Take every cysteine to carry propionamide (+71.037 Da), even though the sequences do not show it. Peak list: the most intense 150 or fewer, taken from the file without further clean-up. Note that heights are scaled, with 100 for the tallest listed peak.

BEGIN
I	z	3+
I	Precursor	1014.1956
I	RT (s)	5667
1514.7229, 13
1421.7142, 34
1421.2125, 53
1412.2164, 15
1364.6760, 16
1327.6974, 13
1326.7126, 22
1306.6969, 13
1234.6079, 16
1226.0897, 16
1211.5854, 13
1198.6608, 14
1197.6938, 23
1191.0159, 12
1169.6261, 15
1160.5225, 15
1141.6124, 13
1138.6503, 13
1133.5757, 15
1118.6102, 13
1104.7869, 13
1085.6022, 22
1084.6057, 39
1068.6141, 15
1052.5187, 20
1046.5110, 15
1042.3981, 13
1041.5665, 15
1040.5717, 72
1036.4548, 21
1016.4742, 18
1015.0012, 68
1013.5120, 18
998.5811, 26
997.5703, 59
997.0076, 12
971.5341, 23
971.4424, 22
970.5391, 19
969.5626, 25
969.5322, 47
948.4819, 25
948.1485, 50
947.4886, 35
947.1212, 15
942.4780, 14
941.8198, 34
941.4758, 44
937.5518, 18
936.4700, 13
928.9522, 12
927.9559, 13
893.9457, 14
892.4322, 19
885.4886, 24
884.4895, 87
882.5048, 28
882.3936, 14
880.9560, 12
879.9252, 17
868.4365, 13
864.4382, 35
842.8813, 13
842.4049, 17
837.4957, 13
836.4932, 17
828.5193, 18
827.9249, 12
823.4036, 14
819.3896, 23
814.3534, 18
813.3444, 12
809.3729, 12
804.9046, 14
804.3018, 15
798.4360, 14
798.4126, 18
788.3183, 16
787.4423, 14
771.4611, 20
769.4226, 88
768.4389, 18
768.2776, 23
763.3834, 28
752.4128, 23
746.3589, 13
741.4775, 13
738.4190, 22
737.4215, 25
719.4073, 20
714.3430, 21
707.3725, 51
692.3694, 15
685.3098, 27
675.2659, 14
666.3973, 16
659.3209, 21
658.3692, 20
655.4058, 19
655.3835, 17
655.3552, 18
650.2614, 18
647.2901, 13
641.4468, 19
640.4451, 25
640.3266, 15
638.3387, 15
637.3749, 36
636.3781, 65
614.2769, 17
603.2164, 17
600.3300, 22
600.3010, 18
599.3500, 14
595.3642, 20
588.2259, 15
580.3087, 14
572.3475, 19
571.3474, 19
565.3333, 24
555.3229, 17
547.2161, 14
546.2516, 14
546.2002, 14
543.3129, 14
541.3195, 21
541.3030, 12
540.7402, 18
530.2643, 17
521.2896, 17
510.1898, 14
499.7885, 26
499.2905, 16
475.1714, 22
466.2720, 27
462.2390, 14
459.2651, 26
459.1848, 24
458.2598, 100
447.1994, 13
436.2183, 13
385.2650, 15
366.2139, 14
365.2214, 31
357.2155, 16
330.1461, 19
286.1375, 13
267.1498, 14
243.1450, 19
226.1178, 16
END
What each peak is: y5 571.3474; y8 +DPT 884.4895; y9 +I 997.5703; y9²⁺ 499.2905; y10 +A 1068.6141; y12 +HT 1306.6969; y17²⁺ 947.4886; y25²⁺ 1327.6974; b18²⁺ 936.4700; y6-NH3 655.3835; b18-NH3²⁺ 927.9559; y8 M+1 885.4886; y9 M+1 998.5811
Candidate sequences:
1. MAIAPTPGALHSDRSQTHTAIDPTPSVLR (very weak)
2. ILCEEMGAQHTALLLNTEVRWLSRGK isolated at M+1 (very weak)
3. DSIEVCLLSICGQLRPSMMQHLLRR (very weak)
More than one peptide fits the precursor and some of the fragments.

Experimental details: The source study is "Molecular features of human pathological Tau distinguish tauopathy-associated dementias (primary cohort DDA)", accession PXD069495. Species of origin: Homo sapiens. Conditions of this sample: material: cerebral cortex; clinical group: chronic traumatic encephalopathy; extract: sarkosyl-insoluble fraction. Protease used: trypsin. The mass spectrometer was timsTOF Pro.